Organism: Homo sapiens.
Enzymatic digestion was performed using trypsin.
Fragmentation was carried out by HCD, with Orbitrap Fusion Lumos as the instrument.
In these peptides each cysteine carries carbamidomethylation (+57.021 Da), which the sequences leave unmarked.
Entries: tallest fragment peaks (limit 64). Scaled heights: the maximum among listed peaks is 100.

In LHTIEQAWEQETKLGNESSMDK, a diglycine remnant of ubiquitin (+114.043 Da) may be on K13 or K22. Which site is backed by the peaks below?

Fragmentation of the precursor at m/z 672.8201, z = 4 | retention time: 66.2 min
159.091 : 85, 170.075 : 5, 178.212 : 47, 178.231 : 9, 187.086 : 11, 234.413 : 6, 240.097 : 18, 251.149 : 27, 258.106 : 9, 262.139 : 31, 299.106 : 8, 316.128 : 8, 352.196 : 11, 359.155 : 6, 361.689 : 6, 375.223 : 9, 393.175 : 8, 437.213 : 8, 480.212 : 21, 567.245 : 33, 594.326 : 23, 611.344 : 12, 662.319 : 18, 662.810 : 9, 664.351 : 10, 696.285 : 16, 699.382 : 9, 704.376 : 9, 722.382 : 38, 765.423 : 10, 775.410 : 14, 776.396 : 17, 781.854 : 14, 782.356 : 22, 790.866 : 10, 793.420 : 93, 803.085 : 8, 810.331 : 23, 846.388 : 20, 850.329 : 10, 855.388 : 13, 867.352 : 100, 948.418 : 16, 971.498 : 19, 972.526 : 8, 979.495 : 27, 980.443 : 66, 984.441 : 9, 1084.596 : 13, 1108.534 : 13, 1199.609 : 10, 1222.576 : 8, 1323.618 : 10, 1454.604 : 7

LHTIEQAWEQETK[+114.0429]LGNESSMDK, modified at K13. The assignment to K13 agrees with y5 at 567.245, y8 at 867.352 and y9 at 980.443, while the assignment to K22 does not.

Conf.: 99%
Ion assignments: 159.091 immonium W; 240.097 int(EQ-H2O); 251.149 b2; 258.106 int(EQ); 262.139 y2; 316.128 int(WE); 352.196 b3; 359.155 int(QET); 361.689 b6 2+; 393.175 y3; 480.212 y4; 567.245 y5; 594.326 b5; 662.319 y11 2+; 696.285 y6; 704.376 b6-H2O; 722.382 b6; 765.423 a7; 775.410 b7-H2O; 776.396 b7-NH3; 781.854 y13-H2O 2+; 782.356 y13-NH3 2+; 790.866 y13 2+; 793.420 b7; 810.331 y7; 846.388 b13-NH3 2+; 850.329 y8-NH3; 855.388 y14 2+; 867.352 y8; 948.418 y15 2+; 979.495 b8; 980.443 y9; 1108.534 b9; 1222.576 y10; 1323.618 y11